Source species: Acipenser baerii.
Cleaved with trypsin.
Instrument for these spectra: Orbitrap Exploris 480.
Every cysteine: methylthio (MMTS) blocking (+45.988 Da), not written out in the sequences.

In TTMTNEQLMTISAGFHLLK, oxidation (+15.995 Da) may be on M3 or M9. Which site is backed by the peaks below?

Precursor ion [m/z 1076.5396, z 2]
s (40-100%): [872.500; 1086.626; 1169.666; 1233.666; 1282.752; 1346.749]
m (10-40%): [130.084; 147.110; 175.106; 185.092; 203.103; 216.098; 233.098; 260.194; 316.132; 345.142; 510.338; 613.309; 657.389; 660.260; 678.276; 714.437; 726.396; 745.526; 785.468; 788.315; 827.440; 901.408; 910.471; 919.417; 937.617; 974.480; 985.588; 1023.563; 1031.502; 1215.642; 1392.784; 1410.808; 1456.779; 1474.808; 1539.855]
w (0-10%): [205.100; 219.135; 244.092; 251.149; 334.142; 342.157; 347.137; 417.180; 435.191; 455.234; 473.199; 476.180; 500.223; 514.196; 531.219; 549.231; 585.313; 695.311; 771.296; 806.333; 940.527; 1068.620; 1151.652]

Supporting ion data: y11 at 1233.666, y12 at 1346.749 and y13 at 1474.808. Fit: M9, not M3. Position of the modification: M9. Written out: TTMTNEQLM[Oxidation]TISAGFHLLK.

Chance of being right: 99%
Peaks accounted for:
mz,ion
147.110,y1
260.194,y2
510.338,y4
714.437,y6
785.468,y7
872.500,y8
985.588,y9
1086.626,y10
1233.666,y11
1346.749,y12
1474.808,y13
203.103,b2
334.142,b3
435.191,b4
549.231,b5
678.276,b6
806.333,b7
919.417,b8
130.084,y1-NH3
1068.620,y10-H2O
1169.666,y11-CH4SO
1215.642,y11-H2O
1282.752,y12-CH4SO
1410.808,y13-CH4SO
1456.779,y13-H2O
1539.855,y14-CH4SO
185.092,b2-H2O
316.132,b3-H2O
417.180,b4-H2O
531.219,b5-H2O
660.260,b6-H2O
788.315,b7-H2O
901.408,b8-H2O
175.106,a2
216.098,internal TN
244.092,internal NE
251.149,internal HL
342.157,internal GFH
345.142,internal TNE
347.137,internal MTN
473.199,internal TNEQ
476.180,internal MTNE